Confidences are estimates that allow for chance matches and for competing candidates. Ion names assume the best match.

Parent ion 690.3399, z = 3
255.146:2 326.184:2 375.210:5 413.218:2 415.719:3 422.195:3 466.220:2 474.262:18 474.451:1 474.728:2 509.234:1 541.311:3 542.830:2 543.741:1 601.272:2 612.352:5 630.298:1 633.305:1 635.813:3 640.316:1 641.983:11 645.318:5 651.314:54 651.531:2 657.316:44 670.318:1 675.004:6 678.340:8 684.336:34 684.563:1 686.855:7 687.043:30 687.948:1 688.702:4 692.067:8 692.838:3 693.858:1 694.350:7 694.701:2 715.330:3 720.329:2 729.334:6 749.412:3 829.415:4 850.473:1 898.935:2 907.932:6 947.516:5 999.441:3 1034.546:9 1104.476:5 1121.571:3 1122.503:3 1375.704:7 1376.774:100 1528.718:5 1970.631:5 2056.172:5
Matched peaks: 684.336 (p-H2O^3); 474.262 (y9^2); 1034.546 (y10); 907.932 (b17^2); 729.334 (b13^2); 1528.718 (b14); 1104.476 (b10-H2O); 375.210 (y7^2); 612.352 (y6); 947.516 (y9); 1122.503 (b10); 749.412 (y7); 541.311 (y5); 1121.571 (y11); 422.195 (b7-H2O^2); 898.935 (b17-H2O^2); 255.146 (y2); 413.218 (y4); 474.728 (b8^2); 601.272 (b11-H2O^2); 326.184 (y3); 850.473 (y8); 633.305 (y13^2); 509.234 (b9-H2O^2); 630.298 (b4)
Candidate sequences:
#1 RFYYSSGSSSPTHAKSAHV | 99%
Modifications: none
Calculated mass: 2067.9763 Da
Mass error: +10.4 ppm
Share of listed intensity explained: 28%
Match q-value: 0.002

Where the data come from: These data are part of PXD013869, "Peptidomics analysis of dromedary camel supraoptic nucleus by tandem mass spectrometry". The analysed material came from Camelus dromedarius. The sample: run type: fraction series; material: supraoptic nucleus; setting: summer; extract: aqueous 2,5-dihydroxybenzoic acid extract, C18 HPLC fraction. Protease: none. The peptides were measured on impact HD.